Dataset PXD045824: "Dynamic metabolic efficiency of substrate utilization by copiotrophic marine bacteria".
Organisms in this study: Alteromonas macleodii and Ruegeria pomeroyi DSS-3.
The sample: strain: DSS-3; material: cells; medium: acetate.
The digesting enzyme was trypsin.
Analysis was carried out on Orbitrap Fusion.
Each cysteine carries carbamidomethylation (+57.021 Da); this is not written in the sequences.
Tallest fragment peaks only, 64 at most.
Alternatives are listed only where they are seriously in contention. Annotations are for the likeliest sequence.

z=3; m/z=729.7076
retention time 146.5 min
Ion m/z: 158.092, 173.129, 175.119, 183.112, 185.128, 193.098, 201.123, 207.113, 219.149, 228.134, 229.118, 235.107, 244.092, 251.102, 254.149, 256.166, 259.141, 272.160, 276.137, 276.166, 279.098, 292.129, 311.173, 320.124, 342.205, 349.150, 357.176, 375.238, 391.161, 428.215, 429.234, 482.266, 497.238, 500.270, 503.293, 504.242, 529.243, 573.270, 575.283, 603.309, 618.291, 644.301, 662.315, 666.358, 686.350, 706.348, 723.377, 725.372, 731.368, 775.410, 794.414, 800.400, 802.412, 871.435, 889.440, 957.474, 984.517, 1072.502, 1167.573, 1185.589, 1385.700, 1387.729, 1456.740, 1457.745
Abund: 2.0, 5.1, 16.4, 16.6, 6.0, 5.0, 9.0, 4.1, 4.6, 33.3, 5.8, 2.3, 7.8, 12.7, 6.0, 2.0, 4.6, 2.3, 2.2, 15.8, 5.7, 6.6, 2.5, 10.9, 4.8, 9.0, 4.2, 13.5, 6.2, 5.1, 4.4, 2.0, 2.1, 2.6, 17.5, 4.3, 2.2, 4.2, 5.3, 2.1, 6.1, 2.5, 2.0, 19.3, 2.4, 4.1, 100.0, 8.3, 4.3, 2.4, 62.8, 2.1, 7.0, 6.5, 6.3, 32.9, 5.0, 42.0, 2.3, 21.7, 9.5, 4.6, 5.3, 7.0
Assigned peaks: 158.092 y(1)-NH3; 173.129 int. SL-CO; 175.119 y(1); 183.112 int. SL-H2O; 185.128 int. AL; 201.123 int. SL; 207.113 int. YA-CO; 228.134 b(3); 229.118 int. LD; 235.107 int. YA; 244.092 int. GDA; 251.102 int. DY-CO; 254.149 int. LAS-H2O; 256.166 int. ALA; 259.141 y(2)-NH3; 272.160 int. LAS; 276.166 y(2); 279.098 int. DY; 292.129 int. YQ; 320.124 int. FGD; 342.205 int. LLD; 349.150 int. GYQ; 357.176 int. GDAL; 375.238 y(3); 391.161 int. FGDA; 429.234 int. SLLD; 503.293 y(4); 529.243 b(6)-H2O; 618.291 b(7); 666.358 y(5); 706.348 y(6)-NH3; 723.377 y(6); 731.368 b(8); 794.414 y(7); 802.412 b(9); 871.435 b(10)-H2O; 889.440 b(10); 957.474 y(8); 984.517 b(11)-H2O; 1072.502 y(9); 1167.573 y(10)-H2O; 1185.589 y(10); 1385.700 y(12); 1456.740 y(13); 1457.745 y(13) 13C
Top hit: GAVFGDALASLLDYAGYQVTR
How sure: 99%
PTMs: none
Molecular formula: C99H151N25O31
Calculated mass: 2186.1008 Da
Bonds covered: 15 of 20
Neutral mass: 2186.101 Da
Order not shown by the fragments: G1-V3, F4-A7